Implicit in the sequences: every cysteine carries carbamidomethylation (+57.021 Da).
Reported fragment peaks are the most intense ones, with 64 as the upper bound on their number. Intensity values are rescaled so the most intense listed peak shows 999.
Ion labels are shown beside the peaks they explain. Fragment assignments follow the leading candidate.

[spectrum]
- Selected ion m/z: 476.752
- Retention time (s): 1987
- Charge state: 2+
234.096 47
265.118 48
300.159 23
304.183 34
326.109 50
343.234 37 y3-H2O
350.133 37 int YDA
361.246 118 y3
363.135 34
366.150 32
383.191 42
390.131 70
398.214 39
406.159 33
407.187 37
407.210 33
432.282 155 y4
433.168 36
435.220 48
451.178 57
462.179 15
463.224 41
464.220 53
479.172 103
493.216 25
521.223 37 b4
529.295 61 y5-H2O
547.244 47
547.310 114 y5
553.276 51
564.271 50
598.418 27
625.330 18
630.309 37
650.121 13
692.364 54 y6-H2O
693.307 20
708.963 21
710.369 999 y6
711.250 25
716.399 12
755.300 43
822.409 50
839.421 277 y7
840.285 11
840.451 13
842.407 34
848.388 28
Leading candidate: IEYDALTK 99%
Molecular formula: C43H69N9O15 | Calculated mass: 951.4913 Da | Explained intensity: 57% | Bonds covered: 5 of 7 | Precursor neutral mass: 951.489 Da | Order not shown by the fragments: L6-K8

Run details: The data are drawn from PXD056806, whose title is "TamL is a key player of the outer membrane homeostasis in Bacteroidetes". The material is from Flavobacterium johnsoniae. The study asks what the TamA-like lipoprotein TamL does in the Bacteroidota Flavobacterium johnsoniae, using an IPTG-controlled TamL depletion strain. Cells were grown with IPTG (TamL expressed) or without it (TamL depleted), and outer membrane fractions and outer membrane vesicles were compared by label-free proteomics, with lipidomics and pull-downs as further analyses. Sample conditions: medium: CYE medium. Proteolytic enzyme: trypsin. Instrument | timsTOF Pro.